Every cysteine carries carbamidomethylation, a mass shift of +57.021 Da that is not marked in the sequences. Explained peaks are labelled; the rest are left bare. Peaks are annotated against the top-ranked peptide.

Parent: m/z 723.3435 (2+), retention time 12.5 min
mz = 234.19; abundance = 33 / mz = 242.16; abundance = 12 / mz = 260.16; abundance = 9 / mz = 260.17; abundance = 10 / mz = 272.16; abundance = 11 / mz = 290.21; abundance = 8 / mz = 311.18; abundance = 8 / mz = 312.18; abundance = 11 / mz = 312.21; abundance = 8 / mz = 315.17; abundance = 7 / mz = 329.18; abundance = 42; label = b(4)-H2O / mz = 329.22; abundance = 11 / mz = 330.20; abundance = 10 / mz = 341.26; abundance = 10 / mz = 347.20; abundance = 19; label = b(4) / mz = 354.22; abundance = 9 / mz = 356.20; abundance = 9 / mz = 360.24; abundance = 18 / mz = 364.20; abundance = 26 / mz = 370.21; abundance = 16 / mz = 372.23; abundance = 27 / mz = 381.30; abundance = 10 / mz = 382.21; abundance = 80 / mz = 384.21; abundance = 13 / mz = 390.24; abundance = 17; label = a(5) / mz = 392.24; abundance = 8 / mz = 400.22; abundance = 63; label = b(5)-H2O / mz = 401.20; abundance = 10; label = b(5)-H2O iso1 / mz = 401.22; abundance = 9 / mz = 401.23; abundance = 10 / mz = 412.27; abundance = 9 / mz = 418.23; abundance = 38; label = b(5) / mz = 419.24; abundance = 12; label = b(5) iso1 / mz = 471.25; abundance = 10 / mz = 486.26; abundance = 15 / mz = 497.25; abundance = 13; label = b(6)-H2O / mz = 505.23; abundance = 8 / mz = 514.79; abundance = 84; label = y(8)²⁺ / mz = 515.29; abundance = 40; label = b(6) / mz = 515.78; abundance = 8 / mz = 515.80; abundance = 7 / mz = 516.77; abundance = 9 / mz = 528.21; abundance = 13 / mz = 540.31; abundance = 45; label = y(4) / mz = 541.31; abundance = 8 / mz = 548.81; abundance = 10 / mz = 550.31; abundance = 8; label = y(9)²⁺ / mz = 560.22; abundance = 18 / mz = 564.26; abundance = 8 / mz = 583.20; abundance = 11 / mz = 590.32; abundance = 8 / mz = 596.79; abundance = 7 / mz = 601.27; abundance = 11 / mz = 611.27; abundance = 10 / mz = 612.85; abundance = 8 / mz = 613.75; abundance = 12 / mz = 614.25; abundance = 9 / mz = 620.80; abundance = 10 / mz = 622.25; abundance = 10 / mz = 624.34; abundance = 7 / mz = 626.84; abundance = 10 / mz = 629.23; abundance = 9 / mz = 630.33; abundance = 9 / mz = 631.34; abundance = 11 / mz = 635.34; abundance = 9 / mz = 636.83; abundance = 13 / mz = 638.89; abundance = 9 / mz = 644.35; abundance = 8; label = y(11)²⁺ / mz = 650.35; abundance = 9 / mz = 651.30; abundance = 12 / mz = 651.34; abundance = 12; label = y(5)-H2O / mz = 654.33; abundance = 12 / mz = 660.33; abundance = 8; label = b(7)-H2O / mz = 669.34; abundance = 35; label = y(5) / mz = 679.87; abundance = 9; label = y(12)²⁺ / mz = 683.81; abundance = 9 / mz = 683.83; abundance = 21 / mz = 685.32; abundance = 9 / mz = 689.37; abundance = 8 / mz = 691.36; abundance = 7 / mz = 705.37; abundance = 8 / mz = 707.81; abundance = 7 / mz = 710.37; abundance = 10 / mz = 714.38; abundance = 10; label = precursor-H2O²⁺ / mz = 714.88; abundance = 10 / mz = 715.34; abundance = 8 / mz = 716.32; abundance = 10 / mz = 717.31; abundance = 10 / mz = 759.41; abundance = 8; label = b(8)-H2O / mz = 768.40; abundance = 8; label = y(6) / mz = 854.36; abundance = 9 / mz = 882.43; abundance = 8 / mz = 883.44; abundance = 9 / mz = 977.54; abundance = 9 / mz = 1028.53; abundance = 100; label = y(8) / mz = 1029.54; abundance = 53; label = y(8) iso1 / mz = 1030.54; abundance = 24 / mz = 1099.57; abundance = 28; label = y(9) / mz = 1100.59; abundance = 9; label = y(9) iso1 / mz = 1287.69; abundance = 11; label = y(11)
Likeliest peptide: SASTAPYVEEYTK, 0.99
Formula: C64H96N14O24
Calculated monoisotopic mass: 1444.6722 Da
Precursor mass error: +0.2 ppm
Bond coverage: 8 of 12
Taxon: Saccharomyces cerevisiae
Order not fixed by the main ion series: S3-T4, E10-K13

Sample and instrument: Organism of origin: Saccharomyces cerevisiae. Sample details: strain: BY4741; material: isolated vacuoles; genotype: wild type; time: stationary phase. Digestion was done with trypsin. The fragment scans are low resolution (about ±0.5 m/z).